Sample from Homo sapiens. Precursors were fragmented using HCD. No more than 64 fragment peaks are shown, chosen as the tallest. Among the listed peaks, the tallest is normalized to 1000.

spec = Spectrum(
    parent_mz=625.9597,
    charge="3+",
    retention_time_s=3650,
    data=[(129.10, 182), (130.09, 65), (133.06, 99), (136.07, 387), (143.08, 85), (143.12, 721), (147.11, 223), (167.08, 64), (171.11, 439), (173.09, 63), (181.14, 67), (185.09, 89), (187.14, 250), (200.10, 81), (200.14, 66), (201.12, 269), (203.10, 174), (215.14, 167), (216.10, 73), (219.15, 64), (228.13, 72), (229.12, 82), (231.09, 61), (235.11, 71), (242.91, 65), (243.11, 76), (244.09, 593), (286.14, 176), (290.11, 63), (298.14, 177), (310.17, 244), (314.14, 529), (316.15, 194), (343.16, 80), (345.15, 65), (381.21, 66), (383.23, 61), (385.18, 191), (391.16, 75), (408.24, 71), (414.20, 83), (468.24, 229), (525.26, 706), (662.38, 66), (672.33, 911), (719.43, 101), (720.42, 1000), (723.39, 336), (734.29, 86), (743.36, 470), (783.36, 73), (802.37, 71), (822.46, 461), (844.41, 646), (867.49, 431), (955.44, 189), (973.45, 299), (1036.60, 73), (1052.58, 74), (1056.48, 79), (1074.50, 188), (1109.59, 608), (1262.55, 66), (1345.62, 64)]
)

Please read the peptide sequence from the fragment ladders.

Charge 3+ and m/z 625.9597 put the neutral mass of the precursor at 1874.857 Da.

From the C-terminus, the y series, with water plus one proton (19.018) as its origin:
y1 147.11: +128.09 = K
y2 310.17: +163.06 = Y
y3 381.21: +71.04 = A
y4 468.24: +87.03 = S
y5 525.26: +57.02 = G
y6 672.33: +147.07 = F
y7 743.36: +71.03 = A
y8 844.41: +101.05 = T
y9 973.45: +129.04 = E
y10 1074.50: +101.05 = T
y12 1262.55: +188.05 = a gap consistent with G + M
Difference between MH+ and the last y ion: 613.31 = a stretch that the mass alone does not identify

Reading from the N-terminal end, the b series starts at a proton (1.007):
b2 171.11: +170.10 = a gap consistent with A + V, or G + L/I
b3 286.14: +115.03 = D
b4 414.20: +128.06 = Q
b? 802.37: +388.17 = a stretch that the mass alone does not identify

The complement of y 1262.55 lies 200.12 from b 414.20: a gap consistent with L/I + S, or T + V

Reading, N- to C-terminus: <gap 170.10>DQ<gap 200.12><gap 188.05>TETAFGSAYK (unresolved stretches are given as masses).

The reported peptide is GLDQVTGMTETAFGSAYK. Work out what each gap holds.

- GL: calculated 170.106, observed 170.10
- VT: calculated 200.116, observed 200.12
- GM: calculated 188.062, observed 188.05
The peptide's calculated mass is 1874.872 Da.

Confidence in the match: 99%
Matched peaks:
y1-H2O 129.10
y1-NH3 130.09
Imm-Y 136.07
a2 143.12
y1 147.11
b2 171.11
int(TA) 173.09
int(QV-CO) 200.14
int(VT) 201.12
int(TE-CO) 203.10
int(GSA) 216.10
int(QV) 228.13
int(LD) 229.12
int(TE) 231.09
int(AY) 235.11
int(DQ) 244.09
b3 286.14
int(TGM) 290.11
y2 310.17
int(DQV) 343.16
y3 381.21
int(TGMT) 391.16
b4 414.20
y4 468.24
y5 525.26
y6 672.33
y7 743.36
b8 802.37
y8 844.41
y9-H2O 955.44
y9 973.45
y10-H2O 1056.48
y10 1074.50
y12 1262.55